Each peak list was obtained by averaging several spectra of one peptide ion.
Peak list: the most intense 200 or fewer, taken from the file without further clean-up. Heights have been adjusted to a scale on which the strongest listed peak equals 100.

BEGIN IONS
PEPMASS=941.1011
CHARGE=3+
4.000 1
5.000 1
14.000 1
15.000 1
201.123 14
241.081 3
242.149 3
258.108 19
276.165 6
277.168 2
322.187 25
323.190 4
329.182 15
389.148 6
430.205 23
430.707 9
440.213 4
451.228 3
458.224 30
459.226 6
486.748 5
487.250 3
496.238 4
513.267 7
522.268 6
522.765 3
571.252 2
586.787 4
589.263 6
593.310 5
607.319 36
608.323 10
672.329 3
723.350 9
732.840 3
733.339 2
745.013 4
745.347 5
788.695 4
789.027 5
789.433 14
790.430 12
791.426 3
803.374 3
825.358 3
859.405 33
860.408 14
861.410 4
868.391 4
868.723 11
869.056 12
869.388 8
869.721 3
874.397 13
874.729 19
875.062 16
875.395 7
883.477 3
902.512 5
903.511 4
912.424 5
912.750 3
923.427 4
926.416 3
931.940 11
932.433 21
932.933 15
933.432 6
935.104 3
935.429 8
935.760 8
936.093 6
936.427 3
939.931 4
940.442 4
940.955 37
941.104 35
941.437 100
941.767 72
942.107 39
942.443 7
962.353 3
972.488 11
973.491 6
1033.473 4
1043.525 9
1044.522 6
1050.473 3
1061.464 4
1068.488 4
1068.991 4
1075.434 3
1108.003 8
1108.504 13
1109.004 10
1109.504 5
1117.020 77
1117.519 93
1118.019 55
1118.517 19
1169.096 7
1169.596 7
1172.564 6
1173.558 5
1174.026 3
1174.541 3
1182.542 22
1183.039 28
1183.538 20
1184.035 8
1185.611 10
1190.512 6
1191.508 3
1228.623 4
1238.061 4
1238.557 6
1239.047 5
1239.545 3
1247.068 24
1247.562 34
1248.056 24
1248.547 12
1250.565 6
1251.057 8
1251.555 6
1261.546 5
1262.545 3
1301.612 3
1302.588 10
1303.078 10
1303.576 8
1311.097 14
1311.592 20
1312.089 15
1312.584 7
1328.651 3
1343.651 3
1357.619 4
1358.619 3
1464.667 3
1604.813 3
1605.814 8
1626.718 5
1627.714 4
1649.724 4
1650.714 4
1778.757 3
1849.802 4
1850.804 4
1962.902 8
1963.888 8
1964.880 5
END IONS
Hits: {"SLQEMPAWREEYEEALHDGVEFR": "near certain"}
Modifications: none | Bonds covered: 15 of 22 | Protein: Putative oxidoreductase YgfK (ygfK, Q46811) | Position in protein: 713-735
Fragment ions: y2 +FR 322.187, y3 +E 451.228, y5 +GV 607.319, y7 +HD 859.405, y7^2 430.205, y8 +L 972.488, y8^2 486.748, y9 +A 1043.525, y9^2 522.268, y10 +E 1172.564, y10^2 586.787, y11 +E 1301.612, y12 +Y 1464.667, y12^2 732.840, y17^2 1068.488, y18^2 +P 1117.020, y19^2 +M 1182.542, y20^2 +E 1247.068, y21^2 +Q 1311.097, y21^3 874.397, b2 +SL 201.123, b3 +Q 329.182, b4 +E 458.224, b5 +M 589.263, b11 1357.619, b13 +YE 1649.724, b13^2 825.358, b14 +E 1778.757, b15 +A 1849.802, b16 +L 1962.902, b17^2 +H 1050.473, b18^2 +D 1108.003, b21^2 +GVE 1250.565, y9-H2O^2 513.267, y18-NH3^2 1108.504, y19-NH3^2 1174.026, y20-H2O^2 1238.061, y21-NH3^2 1302.588, b4-H2O 440.213, b5-H2O 571.252, b8-NH3 926.416, p-H2O^3 935.104, p-NH3^3 935.429, p^3 941.104, internal LQ 242.149, internal QE 258.108, internal QEM 389.148, y2 13C 323.190, y7^2 13C 430.707, b4 13C 459.226, y8^2 13C 487.250, y9^2 13C 522.765, y5 13C 608.323, y12^2 13C 733.339, y7 13C 860.408, y7 13C2 861.410, y21^3 13C 874.729, y21^3 13C2 875.062, y21^3 13C3 875.395, p-NH3^3 13C 935.760, p-NH3^3 13C2 936.093, p-NH3^3 13C3 936.427, p^3 13C 941.437, p^3 13C2 941.767, p^3 13C3 942.107, y8 13C 973.491, y9 13C 1044.522, y17^2 13C 1068.991, y18-NH3^2 13C 1109.004, y18-NH3^2 13C2 1109.504, y18^2 13C 1117.519, y18^2 13C2 1118.019, y18^2 13C3 1118.517, y10 13C 1173.558, y19-NH3^2 13C 1174.541, y19^2 13C 1183.039, y19^2 13C2 1183.538, y19^2 13C3 1184.035, y20-H2O^2 13C 1238.557, y20-H2O^2 13C2 1239.047, y20-H2O^2 13C3 1239.545, y20^2 13C 1247.562, y20^2 13C2 1248.056, y20^2 13C3 1248.547, b21^2 13C 1251.057, b21^2 13C2 1251.555, y21-NH3^2 13C 1303.078, y21-NH3^2 13C2 1303.576, y21^2 13C 1311.592, y21^2 13C2 1312.089, y21^2 13C3 1312.584, b11 13C 1358.619, b13 13C 1650.714, b15 13C 1850.804, b16 13C 1963.888, b16 13C2 1964.880

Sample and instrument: Taxonomy: Escherichia coli. The fragmentation method was HCD.